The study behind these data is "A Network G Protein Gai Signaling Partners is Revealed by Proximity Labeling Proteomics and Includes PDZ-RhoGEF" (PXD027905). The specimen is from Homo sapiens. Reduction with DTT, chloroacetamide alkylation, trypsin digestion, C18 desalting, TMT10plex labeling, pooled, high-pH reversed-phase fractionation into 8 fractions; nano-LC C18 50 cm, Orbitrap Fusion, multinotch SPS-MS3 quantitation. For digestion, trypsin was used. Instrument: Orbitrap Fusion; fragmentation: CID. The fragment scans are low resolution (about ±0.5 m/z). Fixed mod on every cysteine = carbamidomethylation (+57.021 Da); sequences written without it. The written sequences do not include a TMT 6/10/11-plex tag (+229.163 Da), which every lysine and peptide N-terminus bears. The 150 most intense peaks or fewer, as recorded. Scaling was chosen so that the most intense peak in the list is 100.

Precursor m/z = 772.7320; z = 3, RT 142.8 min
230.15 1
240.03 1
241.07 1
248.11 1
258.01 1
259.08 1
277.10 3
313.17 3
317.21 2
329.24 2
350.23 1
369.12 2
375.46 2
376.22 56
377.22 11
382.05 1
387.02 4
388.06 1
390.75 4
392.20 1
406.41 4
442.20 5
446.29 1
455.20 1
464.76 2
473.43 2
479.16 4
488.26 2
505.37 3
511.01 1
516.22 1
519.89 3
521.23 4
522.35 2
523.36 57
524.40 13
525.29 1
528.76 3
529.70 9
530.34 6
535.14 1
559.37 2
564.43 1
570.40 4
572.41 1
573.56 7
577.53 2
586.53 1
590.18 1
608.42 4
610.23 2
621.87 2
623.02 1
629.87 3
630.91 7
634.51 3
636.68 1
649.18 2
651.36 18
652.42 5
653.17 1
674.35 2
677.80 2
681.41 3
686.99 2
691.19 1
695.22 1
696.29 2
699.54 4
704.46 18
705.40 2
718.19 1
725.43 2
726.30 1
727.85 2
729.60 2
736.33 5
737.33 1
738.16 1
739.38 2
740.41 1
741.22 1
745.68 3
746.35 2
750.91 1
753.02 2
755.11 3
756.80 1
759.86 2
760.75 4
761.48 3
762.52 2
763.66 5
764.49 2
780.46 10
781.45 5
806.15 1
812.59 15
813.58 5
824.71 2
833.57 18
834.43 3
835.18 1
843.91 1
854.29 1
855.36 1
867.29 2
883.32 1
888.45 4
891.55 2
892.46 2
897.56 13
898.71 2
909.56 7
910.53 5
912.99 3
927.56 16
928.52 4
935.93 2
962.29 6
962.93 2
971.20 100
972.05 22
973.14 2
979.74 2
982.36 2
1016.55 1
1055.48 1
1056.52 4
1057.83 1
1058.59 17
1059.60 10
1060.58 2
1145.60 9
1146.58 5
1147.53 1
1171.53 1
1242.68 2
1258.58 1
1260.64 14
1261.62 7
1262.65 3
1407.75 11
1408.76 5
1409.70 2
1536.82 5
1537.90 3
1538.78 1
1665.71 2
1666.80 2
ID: VLQELDMSDFEEQFK (0.99)
Mods: only the fixed ones | Molecular formula: C98[13C]8H164N20[15N]2O33S | Observed mass: 2315.174 Da
Peak assignments:
| m/z | ion |
|---|---|
| 329.24 | b1 |
| 376.22 | y1 |
| 377.22 | y1 iso1 |
| 390.75 | y4^2+ |
| 442.20 | b2 |
| 505.37 | y2-18 |
| 523.36 | y2 |
| 524.40 | y2 iso1 |
| 528.76 | y6^2+ |
| 529.70 | b7^2+ |
| 570.40 | b3 |
| 629.87 | y8^2+ |
| 630.91 | b9^2+ |
| 651.36 | y3 |
| 652.42 | y3 iso1 |
| 681.41 | b4-18 |
| 699.54 | b4 |
| 704.46 | b10^2+ |
| 753.02 | y10^2+ |
| 780.46 | y4 |
| 781.45 | y4 iso1 |
| 812.59 | b5 |
| 813.58 | b5 iso1 |
| 833.57 | b12^2+ |
| 888.45 | b13-18^2+ |
| 892.46 | y5-17 |
| 897.56 | b13^2+ |
| 927.56 | b6 |
| 928.52 | b6 iso1 |
| 971.20 | b14^2+ |
| 1056.52 | y6 |
| 1058.59 | b7 |
| 1059.60 | b7 iso1 |
| 1145.60 | b8 |
| 1146.58 | b8 iso1 |
| 1242.68 | b9-18 |
| 1260.64 | b9 |
| 1261.62 | b9 iso1 |
| 1407.75 | b10 |
| 1408.76 | b10 iso1 |
| 1536.82 | b11 |
| 1537.90 | b11 iso1 |